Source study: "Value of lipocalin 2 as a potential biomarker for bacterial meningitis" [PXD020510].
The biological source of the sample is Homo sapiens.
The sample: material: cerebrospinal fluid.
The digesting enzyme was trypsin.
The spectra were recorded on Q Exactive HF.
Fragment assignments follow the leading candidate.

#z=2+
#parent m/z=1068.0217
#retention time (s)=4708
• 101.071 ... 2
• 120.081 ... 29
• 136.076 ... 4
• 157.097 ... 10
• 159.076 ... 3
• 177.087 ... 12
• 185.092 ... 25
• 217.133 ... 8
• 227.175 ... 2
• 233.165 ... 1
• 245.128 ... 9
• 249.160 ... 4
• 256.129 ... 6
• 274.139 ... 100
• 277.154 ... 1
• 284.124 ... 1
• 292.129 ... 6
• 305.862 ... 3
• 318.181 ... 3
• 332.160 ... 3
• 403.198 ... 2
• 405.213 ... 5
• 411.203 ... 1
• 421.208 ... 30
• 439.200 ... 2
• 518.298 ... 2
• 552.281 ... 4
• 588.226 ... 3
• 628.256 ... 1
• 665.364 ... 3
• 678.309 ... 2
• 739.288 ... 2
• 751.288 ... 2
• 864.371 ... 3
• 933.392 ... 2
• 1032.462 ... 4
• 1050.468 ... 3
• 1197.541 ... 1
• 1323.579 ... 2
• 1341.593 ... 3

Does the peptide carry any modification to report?
No, none to report.

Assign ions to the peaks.
- 177.09: y2 +SA
- 274.14: y3 +P
- 421.21: y4 +F
- 277.15: b2 +IY
- 405.21: b3 +Q
- 678.31: b6 +GSE
- 864.37: b8 +AD
- 1050.47: b10 +SV
- 1197.54: b11 +F
- 1341.59: b13 +SG
- 159.08: y2-H2O
- 256.13: y3-H2O
- 403.20: y4-H2O
- 933.39: b9-H2O
- 1032.46: b10-H2O
- 1323.58: b13-H2O
- 249.16: a2
- 157.10: int PS-CO
- 185.09: int PS
- 217.13: int FP-CO
- 227.18: int LI
- 245.13: int FP
- 292.13: int YQ
- 318.18: int GFL
- 332.16: int FPS
- 439.20: int FSGF
- 101.07: imm. Q
- 120.08: imm. F
- 136.08: imm. Y

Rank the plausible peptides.
IYQGSEADSVFSGFLIFPSA
Confidence: 0.99